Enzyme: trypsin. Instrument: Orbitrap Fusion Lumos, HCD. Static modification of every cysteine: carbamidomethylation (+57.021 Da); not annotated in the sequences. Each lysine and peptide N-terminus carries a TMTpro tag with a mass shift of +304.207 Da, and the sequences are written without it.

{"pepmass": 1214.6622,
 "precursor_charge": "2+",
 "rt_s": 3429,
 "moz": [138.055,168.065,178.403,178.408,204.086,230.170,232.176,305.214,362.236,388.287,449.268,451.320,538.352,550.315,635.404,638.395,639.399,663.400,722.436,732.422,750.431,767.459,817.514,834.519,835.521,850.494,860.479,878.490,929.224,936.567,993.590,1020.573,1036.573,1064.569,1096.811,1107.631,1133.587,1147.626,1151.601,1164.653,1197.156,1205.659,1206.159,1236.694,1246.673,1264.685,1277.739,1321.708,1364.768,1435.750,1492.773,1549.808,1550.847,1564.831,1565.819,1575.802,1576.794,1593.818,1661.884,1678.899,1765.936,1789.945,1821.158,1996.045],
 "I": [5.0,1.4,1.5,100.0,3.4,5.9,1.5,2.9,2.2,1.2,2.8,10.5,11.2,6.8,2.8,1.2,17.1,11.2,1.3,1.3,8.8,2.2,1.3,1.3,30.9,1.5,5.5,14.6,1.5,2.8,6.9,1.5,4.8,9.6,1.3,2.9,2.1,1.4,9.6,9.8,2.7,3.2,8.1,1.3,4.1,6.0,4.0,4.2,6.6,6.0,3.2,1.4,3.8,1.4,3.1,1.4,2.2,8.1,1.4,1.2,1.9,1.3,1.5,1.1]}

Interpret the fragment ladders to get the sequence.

The precursor at m/z 1214.6622, charge 2+, has a neutral mass of 2427.310 Da.

y ladder as read from the C-terminus, with water plus a proton (19.018) as the base:
y1 451.320: +432.302 = K(+304.21)
y2 538.352: +87.032 = S
y3 639.399: +101.047 = T
y5 835.521: +196.122 = maybe P + V; order not shown
y6 936.567: +101.046 = T
y7 993.590: +57.023 = G
y8 1107.631: +114.041 = N
y9 1164.653: +57.022 = G
y10 1277.739: +113.086 = L/I
y11 1364.768: +87.029 = S
y12 1550.847: +186.079 = W
y13 1678.899: +128.052 = Q
y14 1765.936: +87.037 = S
From the last y ion up to MH+: 662.38 = a stretch of undetermined residues

The b ions, taken from the N-terminus, build up from a proton (1.007):
b1 362.236: +361.229 = G with the terminal +304.21
b2 449.268: +87.032 = S
b3 550.315: +101.047 = T
b4 663.400: +113.085 = L/I
b5 750.431: +87.031 = S
b6 878.490: +128.059 = Q
b7 1064.569: +186.079 = W
b8 1151.601: +87.032 = S
b9 1264.685: +113.084 = L/I
b10 1321.708: +57.023 = G
b11 1435.750: +114.042 = N
b12 1492.773: +57.023 = G
b13 1593.818: +101.045 = T
b15 1789.945: +196.127 = maybe P + V; order not shown
What is left from the last b ion to MH+ less water: 620.36 = a stretch of undetermined residues

These steps get as far as GSTLSQWSLGNGT<196.127>TSK, leaving the gaps open. Each L may be isoleucine.

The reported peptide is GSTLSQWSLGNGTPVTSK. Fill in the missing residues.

Gap 196.127 -> PV (196.121)
Its calculated mass is 2427.325 Da, and the precursor gives 2427.310.

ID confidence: 90%
Labelled peaks: 305.214 = whole tag, 362.236 = b1, 449.268 = b2, 451.320 = y1, 538.352 = y2, 550.315 = b3, 635.404 = a4, 639.399 = y3, 663.400 = b4, 722.436 = a5, 732.422 = b5-H2O, 750.431 = b5, 817.514 = y5-H2O, 835.521 = y5, 850.494 = a6, 860.479 = b6-H2O, 878.490 = b6, 936.567 = y6, 993.590 = y7, 1036.573 = a7, 1064.569 = b7, 1107.631 = y8, 1133.587 = b8-H2O, 1147.626 = y9-NH3, 1151.601 = b8, 1164.653 = y9, 1205.659 = prec-H2O++, 1206.159 = prec-NH3++, 1236.694 = a9, 1246.673 = b9-H2O, 1264.685 = b9, 1277.739 = y10, 1321.708 = b10, 1364.768 = y11, 1435.750 = b11, 1492.773 = b12, 1550.847 = y12, 1565.819 = a13, 1575.802 = b13-H2O, 1576.794 = b13-NH3, 1593.818 = b13, 1661.884 = y13-NH3, 1678.899 = y13, 1765.936 = y14, 1789.945 = b15